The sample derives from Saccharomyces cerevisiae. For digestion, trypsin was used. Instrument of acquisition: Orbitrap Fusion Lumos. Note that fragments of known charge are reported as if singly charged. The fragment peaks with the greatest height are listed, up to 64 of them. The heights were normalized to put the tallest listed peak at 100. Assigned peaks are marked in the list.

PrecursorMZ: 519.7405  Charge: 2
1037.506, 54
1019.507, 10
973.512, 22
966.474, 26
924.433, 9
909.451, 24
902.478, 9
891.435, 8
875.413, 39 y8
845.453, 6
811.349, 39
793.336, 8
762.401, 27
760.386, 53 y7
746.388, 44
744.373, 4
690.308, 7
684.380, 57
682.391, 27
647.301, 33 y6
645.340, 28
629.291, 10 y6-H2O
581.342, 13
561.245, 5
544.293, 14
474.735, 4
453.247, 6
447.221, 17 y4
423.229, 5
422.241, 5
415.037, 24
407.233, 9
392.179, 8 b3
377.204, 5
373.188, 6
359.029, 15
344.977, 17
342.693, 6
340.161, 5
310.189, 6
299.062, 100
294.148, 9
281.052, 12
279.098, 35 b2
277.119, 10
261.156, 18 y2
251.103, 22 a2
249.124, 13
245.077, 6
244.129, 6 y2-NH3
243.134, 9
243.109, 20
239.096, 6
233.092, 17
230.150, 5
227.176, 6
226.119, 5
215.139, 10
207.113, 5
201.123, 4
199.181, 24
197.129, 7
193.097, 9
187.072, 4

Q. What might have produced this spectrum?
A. YDLEAGENK [secure]

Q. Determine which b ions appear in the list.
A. b2 and b3.

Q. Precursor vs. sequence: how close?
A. m/z (calc) = 519.7406; error = -0.1 ppm.

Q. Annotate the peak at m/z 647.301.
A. The annotation at m/z 647.301 is y6, which stands for the last 6 residues (EAGENK), charge 1+.

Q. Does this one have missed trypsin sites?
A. No site was missed.